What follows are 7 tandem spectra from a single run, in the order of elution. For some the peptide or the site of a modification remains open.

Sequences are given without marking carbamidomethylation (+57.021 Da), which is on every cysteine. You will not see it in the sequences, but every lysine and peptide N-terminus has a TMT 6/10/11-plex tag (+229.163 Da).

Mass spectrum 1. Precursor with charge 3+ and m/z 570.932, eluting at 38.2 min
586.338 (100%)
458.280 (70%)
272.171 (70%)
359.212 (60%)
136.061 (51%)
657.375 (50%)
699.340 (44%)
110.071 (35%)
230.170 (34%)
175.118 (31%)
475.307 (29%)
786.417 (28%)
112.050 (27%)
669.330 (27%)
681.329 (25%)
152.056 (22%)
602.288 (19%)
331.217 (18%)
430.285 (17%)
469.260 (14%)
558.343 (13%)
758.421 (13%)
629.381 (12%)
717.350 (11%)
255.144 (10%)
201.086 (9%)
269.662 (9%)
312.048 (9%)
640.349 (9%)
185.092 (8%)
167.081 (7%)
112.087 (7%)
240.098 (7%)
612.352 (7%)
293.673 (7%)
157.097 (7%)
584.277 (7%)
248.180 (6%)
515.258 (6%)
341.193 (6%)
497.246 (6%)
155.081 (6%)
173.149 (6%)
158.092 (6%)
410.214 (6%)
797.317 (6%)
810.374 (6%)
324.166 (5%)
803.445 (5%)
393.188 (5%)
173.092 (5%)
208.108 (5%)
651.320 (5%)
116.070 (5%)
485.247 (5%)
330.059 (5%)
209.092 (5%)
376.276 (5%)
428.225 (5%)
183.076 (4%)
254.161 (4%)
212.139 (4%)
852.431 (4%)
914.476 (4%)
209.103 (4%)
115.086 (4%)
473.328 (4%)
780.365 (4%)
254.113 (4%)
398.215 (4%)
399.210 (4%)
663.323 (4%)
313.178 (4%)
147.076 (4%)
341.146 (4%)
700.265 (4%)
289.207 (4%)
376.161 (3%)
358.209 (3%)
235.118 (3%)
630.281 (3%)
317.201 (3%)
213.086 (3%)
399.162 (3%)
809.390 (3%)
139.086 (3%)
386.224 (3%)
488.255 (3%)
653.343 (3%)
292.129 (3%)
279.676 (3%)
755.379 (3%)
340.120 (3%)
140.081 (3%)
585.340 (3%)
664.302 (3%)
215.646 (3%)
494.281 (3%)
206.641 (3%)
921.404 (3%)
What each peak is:
175.12: y1 +R
272.17: y2 +P
700.27: y6
797.32: y7 +P
399.16: y7 2+
359.21: b1 +E
458.28: b2 +V
586.34: b3 +Q
657.38: b4 +A
786.42: b5 +E
914.48: b6 +Q
158.09: y1-NH3
254.16: y2-H2O
255.14: y2-NH3
341.19: y3-H3PO4
428.23: y4-H3PO4
515.26: y5-H3PO4
602.29: y6-H3PO4
699.34: y7-H3PO4
640.35: b4-NH3
331.22: a1
430.29: a2
558.34: a3
629.38: a4
758.42: a5
157.10: internal PS-CO
167.08: internal PS-H2O
173.09: internal AE-CO
183.08: internal AE-H2O
185.09: internal PS
201.09: internal AE
112.09: immonium R-NH3
230.17: whole tag
Proposed peptide: EVQAEQPSSSS(ph)PR (prob. 0.95)
Modifications: phosphorylation on S11

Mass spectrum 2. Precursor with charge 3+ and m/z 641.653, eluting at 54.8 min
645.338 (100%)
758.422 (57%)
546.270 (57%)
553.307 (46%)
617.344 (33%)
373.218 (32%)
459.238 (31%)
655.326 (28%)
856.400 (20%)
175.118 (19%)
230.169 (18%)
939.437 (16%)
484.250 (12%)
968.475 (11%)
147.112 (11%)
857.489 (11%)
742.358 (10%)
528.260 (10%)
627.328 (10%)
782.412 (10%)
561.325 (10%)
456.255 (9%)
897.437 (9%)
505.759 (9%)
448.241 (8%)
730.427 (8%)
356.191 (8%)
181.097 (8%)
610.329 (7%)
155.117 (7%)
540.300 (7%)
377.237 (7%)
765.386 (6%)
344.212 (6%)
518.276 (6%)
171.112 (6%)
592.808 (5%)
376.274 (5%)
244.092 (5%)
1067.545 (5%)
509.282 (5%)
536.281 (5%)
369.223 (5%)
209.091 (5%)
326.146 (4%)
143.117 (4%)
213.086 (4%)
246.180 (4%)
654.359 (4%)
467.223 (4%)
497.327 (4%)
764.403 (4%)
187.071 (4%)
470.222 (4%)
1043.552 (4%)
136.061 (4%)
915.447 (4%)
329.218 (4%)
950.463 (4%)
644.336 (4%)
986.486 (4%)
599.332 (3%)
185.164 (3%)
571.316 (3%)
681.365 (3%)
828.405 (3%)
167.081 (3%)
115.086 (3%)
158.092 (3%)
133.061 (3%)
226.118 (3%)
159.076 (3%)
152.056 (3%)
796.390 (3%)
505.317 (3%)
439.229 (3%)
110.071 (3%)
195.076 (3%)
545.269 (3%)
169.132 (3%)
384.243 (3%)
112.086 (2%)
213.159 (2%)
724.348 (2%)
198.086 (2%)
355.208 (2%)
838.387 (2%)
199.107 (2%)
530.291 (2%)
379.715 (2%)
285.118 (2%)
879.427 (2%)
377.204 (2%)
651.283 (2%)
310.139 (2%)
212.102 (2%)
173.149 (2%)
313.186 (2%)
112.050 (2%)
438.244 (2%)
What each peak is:
175.12: y1 +R
373.22: y3 +PT
651.28: y5 +PT(ph)
326.15: y5 2+
344.21: b1 +N
459.24: b2 +D
546.27: b3 +S
645.34: b4 +V
758.42: b5 +I
857.49: b6 +V
1043.55: b8 +AD
158.09: y1-NH3
355.21: y3-H2O
356.19: y3-NH3
456.26: y4-H3PO4
553.31: y5-H3PO4
654.36: y6-H3PO4
782.41: y7-H3PO4
897.44: y8-H3PO4
968.48: y9-H3PO4
1067.55: y10-H3PO4
724.35: y13-NH3 2+
528.26: b3-H2O
627.33: b4-H2O
518.28: a3
617.34: a4
730.43: a5
143.12: internal VA-CO
159.08: internal AD-CO
171.11: internal VA
181.10: internal TP-H2O
185.16: internal VI-CO
187.07: internal AD
199.11: internal TP
213.16: internal VI
244.09: internal DQ
112.09: immonium R-NH3
230.17: whole tag
Proposed peptide: NDSVIVADQTPT(ph)PTR (prob. 0.99)
Modifications: phosphorylation on T12

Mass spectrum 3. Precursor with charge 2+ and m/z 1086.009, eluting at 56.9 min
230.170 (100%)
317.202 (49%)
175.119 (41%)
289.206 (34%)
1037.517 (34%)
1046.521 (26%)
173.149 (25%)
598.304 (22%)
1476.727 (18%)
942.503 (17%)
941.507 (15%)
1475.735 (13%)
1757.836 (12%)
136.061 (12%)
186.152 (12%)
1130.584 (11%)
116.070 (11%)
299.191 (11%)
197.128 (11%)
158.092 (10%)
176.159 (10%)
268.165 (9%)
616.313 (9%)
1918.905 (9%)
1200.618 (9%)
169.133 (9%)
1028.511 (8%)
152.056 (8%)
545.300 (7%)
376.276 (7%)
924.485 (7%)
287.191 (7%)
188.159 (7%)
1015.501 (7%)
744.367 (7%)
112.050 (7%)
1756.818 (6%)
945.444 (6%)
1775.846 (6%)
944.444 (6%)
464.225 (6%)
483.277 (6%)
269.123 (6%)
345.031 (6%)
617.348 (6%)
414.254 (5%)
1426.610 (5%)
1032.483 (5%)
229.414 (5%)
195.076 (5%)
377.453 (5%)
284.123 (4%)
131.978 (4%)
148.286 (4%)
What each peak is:
175.12: y1 +R
545.30: y4 +QIE
941.51: y8
1200.62: y11 +AST
1475.74: y14 +SST
317.20: b1 +S
414.25: b2 +P
1426.61: b12
158.09: y1-NH3
924.49: y8-NH3
1756.82: y17-H3PO4
483.28: b3-H3PO4
598.30: b4-H3PO4
944.44: b8-H3PO4
289.21: a1
268.17: internal PVA
230.17: whole tag
942.50: y8 iso1
945.44: b8-H3PO4 iso1
1476.73: y14 iso1
Proposed peptide: SPS(ph)DSSTASTPVAEQIER (prob. 0.80); alternatively SPSDS(ph)STASTPVAEQIER (prob. 0.10)

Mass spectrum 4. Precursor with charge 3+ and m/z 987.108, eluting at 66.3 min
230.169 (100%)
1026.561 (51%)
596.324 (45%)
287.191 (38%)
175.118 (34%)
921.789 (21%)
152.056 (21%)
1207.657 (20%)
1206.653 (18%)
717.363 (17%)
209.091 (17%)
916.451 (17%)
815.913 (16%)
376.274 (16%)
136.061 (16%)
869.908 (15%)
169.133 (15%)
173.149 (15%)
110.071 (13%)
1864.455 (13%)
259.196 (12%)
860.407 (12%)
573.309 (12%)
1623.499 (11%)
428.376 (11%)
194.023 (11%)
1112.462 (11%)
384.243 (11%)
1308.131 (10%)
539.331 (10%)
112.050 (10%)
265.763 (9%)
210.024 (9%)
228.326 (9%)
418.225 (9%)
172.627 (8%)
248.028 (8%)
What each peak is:
175.12: y1 +R
573.31: y7
717.36: y9 +GS
1026.56: y12 +PVL
287.19: b1 +G
384.24: b2 +P
596.32: b4 +PD
1112.46: b8
1206.65: y14-H3PO4
259.20: a1
230.17: whole tag
1207.66: y14-H3PO4 iso1
Proposed peptide: GPPDFS(ph)SDEEREPT(ph)PVLGSGAAAAGR (prob. 0.55); alternatively GPPDFSS(ph)DEEREPT(ph)PVLGSGAAAAGR (prob. 0.30)

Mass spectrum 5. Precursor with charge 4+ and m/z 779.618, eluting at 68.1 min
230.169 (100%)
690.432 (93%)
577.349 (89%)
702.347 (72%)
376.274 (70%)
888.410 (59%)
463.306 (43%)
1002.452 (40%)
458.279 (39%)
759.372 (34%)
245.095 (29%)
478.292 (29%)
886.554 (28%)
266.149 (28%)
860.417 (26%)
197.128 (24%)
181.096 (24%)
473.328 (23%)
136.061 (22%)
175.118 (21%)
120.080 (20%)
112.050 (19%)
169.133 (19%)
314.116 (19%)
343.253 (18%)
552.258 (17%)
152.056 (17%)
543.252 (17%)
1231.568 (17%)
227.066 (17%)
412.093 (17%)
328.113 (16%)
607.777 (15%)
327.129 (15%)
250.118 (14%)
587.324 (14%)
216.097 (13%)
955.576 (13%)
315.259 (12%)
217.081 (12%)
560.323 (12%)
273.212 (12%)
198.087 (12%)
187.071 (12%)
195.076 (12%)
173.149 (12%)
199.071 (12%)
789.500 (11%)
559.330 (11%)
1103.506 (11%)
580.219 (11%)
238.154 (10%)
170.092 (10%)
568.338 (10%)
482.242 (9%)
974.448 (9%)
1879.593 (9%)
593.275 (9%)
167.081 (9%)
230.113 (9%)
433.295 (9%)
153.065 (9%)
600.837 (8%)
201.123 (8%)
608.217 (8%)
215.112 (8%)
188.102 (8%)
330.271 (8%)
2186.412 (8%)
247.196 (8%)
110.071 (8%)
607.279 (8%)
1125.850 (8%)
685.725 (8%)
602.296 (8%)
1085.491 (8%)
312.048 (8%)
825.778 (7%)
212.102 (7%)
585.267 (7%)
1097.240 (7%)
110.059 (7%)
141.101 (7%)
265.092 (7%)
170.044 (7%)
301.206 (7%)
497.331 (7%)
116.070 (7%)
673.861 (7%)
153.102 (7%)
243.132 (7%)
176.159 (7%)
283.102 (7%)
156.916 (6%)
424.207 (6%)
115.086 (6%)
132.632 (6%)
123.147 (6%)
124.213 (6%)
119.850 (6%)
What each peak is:
376.27: y1 +K
463.31: y2 +S
577.35: y3 +N
690.43: y4 +L
789.50: y5 +V
886.55: y6 +P
343.25: b1 +I
458.28: b2 +D
587.32: b3 +E
702.35: b4 +D
759.37: b5 +G
888.41: b6 +E
1002.45: b7 +N
1103.51: b8 +T
1231.57: b9 +Q
560.32: y3-NH3
955.58: y7-H3PO4
478.29: y7-H3PO4 2+
1085.49: b8-H2O
315.26: a1
559.33: a3
860.42: a6
169.13: internal PV-CO
187.07: internal GE
188.10: internal NT-CO
197.13: internal PV
198.09: internal NT-H2O
199.07: internal DT-H2O
212.10: internal TQ-H2O
216.10: internal NT
217.08: internal DT
230.11: internal TQ
243.13: internal IE
245.10: internal PM(ox)
412.09: internal PM(ox)S(ph)
608.22: internal PM(ox)S(ph)PV
230.17: whole tag
Proposed peptide: IDEDGENTQIEDTEPM(ox)S(ph)PVLNSK (prob. 0.98)
Modifications: oxidation on M16 and phosphorylation on S17

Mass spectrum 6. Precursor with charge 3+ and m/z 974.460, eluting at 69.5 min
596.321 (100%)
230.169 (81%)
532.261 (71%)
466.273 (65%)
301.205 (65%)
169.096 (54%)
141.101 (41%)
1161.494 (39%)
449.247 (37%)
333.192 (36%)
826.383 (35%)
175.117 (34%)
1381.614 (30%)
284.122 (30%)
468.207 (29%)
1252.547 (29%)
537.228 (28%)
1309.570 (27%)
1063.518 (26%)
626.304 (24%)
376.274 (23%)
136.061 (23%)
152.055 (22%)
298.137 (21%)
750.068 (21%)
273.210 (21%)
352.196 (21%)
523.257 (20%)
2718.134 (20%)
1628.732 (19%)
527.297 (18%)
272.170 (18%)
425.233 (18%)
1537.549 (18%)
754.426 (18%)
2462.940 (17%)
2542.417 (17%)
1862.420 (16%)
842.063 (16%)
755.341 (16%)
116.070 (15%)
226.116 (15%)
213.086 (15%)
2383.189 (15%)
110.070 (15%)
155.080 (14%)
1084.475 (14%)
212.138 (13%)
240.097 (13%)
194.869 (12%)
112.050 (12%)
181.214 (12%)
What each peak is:
175.12: y1 +R
272.17: y2 +P
466.27: y4 +PP
626.30: y5 +C
755.34: y6 +E
826.38: y7 +A
1084.48: y9 +EE
1252.55: y11 +PA
1309.57: y12 +G
301.21: b1 +A
527.30: b3 +PE
1161.49: b9
352.20: y3-NH3
449.25: y4-NH3
596.32: b4-H3PO4
1063.52: b9-H3PO4
273.21: a1
141.10: internal PA-CO
155.08: internal GP
169.10: internal PA
213.09: internal DP
226.12: internal AGP
284.12: internal ADP
298.14: internal PAE
468.21: internal PPSAD
230.17: whole tag
Proposed peptide: APES(ph)PPSADPALVAGPAEEAECPPPR (prob. 0.98)
Modifications: phosphorylation on S4

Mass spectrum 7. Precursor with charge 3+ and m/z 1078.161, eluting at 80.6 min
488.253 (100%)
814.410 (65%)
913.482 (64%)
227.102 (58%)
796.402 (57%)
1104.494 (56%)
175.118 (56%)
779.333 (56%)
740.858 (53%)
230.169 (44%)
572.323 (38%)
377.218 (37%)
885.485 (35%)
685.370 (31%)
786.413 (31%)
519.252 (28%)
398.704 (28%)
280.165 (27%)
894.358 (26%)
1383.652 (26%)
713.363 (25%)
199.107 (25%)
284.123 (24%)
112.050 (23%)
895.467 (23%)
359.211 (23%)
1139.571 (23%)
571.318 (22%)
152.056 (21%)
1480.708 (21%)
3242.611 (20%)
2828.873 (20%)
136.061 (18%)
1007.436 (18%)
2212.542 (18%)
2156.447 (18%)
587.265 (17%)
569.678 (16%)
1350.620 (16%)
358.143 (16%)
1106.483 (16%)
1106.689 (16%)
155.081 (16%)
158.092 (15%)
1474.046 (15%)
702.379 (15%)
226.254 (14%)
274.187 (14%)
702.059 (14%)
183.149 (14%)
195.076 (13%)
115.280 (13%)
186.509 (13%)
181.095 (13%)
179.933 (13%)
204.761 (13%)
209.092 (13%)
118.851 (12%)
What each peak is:
175.12: y1 +R
519.25: y4 +SQE
779.33: y6 +ME
894.36: y7 +D
1007.44: y8 +I
1104.49: y9 +P
359.21: b1 +E
488.25: b2 +E
713.36: b4 +PQ
814.41: b5 +T
913.48: b6 +V
1139.57: b8 +PE
158.09: y1-NH3
587.27: y10-H3PO4 2+
1383.65: y12-H3PO4
1480.71: y13-H3PO4
740.86: y13-H3PO4 2+
796.40: b5-H2O
895.47: b6-H2O
685.37: a4
786.41: a5
885.49: a6
155.08: internal PG
181.10: internal TP-H2O
199.11: internal TP
209.09: internal EP-H2O
227.10: internal EP
284.12: internal PGE
358.14: internal PEM
230.17: whole tag
Proposed peptide: EEPQTVPEMPGETPPLS(ph)PIDMESQER (prob. 0.99)
Modifications: phosphorylation on S17

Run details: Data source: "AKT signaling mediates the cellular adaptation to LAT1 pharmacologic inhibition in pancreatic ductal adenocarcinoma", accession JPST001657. Organism(s): Homo sapiens. The study asks how pancreatic cancer cells adapt to pharmacologic inhibition of the amino acid transporter LAT1. MIA PaCa-2 cells were treated with the LAT1 inhibitor JPH203, and a second experiment combined it with the AKT inhibitor MK-2206. Each experiment is one TMT-multiplexed set: the phosphoproteomics set was enriched by IMAC and run as several fractions, and the combination set was run as two runs. Enzymatic digestion was performed using trypsin. Data were collected on Q Exactive.